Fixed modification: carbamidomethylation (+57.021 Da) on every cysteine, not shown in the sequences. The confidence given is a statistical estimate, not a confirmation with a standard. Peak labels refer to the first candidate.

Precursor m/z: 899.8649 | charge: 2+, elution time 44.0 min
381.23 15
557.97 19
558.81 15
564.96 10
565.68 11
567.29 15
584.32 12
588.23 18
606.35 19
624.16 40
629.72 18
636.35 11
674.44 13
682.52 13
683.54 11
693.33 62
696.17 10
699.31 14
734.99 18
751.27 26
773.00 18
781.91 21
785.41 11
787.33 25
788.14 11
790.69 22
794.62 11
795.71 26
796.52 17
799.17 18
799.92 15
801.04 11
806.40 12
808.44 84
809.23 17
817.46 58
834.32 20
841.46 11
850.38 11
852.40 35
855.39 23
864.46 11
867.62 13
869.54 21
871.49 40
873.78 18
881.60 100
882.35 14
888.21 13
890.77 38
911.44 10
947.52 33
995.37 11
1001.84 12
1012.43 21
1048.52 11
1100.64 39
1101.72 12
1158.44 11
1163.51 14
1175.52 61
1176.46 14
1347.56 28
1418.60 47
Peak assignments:
y4 381.23
y6 567.29
y7 624.16
b5 636.35
b11 2+ 674.44
b6 751.27
y8 787.33
y8 13C 788.14
b15 2+ 817.46
b7-H2O 834.32
b7 852.40
precursor-H2O 2+ 890.77
y9 947.52
b8-NH3 995.37
b8 1012.43
y10 1048.52
b9-NH3 1158.44
y11 1163.51
b9 1175.52
b9 13C 1176.46
b11 1347.56
b12 1418.60
Proposed peptides:
- SKYQEDTCYGDAGSAF 0.99
Mods: only the fixed ones
Formula: C76H107N19O30S
Intensity explained: 39%
Bond coverage: 9 of 15
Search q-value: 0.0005
Residues whose order the peaks leave open: S1-E5, G13-A15

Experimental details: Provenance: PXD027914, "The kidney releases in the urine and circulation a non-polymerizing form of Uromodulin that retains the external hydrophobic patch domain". Derived from Homo sapiens. Cleaved with chymotrypsin. The fragments were produced by CID. Fragments were measured at unit resolution, so match them within 0.5 m/z.